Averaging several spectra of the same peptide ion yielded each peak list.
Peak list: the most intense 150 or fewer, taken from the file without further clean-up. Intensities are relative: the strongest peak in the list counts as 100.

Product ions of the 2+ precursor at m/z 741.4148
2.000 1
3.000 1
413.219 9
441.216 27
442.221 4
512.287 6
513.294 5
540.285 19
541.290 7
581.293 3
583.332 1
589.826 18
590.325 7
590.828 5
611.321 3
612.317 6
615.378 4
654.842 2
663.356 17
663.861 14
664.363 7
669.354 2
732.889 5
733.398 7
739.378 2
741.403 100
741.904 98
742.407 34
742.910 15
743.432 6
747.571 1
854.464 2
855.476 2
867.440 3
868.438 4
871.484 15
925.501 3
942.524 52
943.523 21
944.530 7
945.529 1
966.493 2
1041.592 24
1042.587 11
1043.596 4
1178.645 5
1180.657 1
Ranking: {"GVFHVAQQVELVR": "99%"}
Modified residues: none
Chemical formula: C67H108N20O18
Monoisotopic mass: 1480.8150 Da
Explained intensity: 96%
Backbone bonds with an ion: 8 of 12
Residues whose order the peaks leave open: G1-V2, E10-R13
Fragment matches:
  413.219 a4
  441.216 b4
  442.221 b4 isotope
  512.287 y9-18^2
  540.285 b5
  541.290 b5 isotope
  583.332 a6
  589.826 y10^2
  590.325 y10^2 isotope
  590.828 y10^2 2nd isotope
  611.321 b6
  615.378 y5
  654.842 y11-17^2
  663.356 y11^2
  663.861 y11^2 isotope
  664.363 y11^2 2nd isotope
  732.889 prec-17^2
  733.398 prec-17^2 isotope
  739.378 b7
  741.403 prec^2
  741.904 prec^2 isotope
  742.407 prec^2 2nd isotope
  742.910 prec^2 3rd isotope
  743.432 y6
  854.464 y7-17
  855.476 y7-17 isotope
  867.440 b8
  871.484 y7
  925.501 y8-17
  942.524 y8
  943.523 y8 isotope
  944.530 y8 2nd isotope
  945.529 y8 3rd isotope
  966.493 b9
  1041.592 y9
  1042.587 y9 isotope
  1043.596 y9 2nd isotope
  1178.645 y10

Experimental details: Sample source (organism): Zea mays. MS2 fragmentation method: CID.